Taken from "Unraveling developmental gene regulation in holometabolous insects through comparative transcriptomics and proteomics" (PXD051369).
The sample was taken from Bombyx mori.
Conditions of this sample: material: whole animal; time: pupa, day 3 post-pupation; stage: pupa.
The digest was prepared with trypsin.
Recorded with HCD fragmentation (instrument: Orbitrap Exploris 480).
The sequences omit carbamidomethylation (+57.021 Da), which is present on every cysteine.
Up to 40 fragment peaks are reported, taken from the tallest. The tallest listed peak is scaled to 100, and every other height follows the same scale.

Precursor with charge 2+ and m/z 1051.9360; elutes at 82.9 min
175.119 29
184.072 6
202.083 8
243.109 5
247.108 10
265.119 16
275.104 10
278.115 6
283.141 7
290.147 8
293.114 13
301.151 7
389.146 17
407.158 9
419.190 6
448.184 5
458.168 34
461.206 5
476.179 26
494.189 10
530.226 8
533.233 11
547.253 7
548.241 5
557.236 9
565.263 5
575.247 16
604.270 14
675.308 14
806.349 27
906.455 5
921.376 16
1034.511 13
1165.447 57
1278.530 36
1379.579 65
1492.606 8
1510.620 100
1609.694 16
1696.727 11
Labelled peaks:
175.119  y1
290.147  y2
419.190  y3
533.233  y4
604.270  y5
675.308  y6
806.349  y7
921.376  y8
1165.447  y10
1278.530  y11
1379.579  y12
1510.620  y13
1609.694  y14
1696.727  y15
293.114  b2
407.158  b3
494.189  b4
1492.606  y13-H2O
275.104  b2-H2O
389.146  b3-H2O
476.179  b4-H2O
575.247  b5-H2O
265.119  a2
184.072  int NS-H2O
202.083  int NS
278.115  int YN
283.141  int NSV-H2O
301.151  int NSV
461.206  int MTLD
Interpretation: EYNSVMTLDEDMAANEDR (firm, 99%)
Theoretical neutral mass: 2101.8568 Da
Precursor mass error: +0.3 ppm
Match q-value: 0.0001